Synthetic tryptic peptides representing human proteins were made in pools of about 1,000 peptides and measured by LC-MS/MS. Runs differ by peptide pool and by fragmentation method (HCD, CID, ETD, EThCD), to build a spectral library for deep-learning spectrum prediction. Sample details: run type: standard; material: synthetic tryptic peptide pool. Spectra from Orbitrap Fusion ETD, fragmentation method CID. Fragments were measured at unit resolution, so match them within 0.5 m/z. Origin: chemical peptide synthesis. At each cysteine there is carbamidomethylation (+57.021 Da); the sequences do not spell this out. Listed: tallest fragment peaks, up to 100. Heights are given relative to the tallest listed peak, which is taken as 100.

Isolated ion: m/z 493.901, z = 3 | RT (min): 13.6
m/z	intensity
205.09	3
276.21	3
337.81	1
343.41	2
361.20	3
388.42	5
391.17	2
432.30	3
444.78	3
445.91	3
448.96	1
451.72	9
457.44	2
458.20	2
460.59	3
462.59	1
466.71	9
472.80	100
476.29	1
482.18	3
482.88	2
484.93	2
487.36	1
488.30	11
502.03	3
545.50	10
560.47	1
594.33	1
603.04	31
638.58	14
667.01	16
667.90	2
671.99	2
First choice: M(ox)GADSNITNKAGER
Conf.: 99%
Also possible: none
Backbone bonds with an ion: 9 of 13; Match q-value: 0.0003; Order not fixed by the main ion series: T8-K10, G12-R14
Marked peaks:
mz,ion
205.09,b2
276.21,b3
361.20,y3
388.42,y7 2+
391.17,b4
432.30,y4
444.78,y8 2+
451.72,b9-H2O 2+
488.30,precursor-H2O 3+
502.03,y9 2+
545.50,y10 2+
603.04,y11 2+
638.58,y12 2+
667.01,y13 2+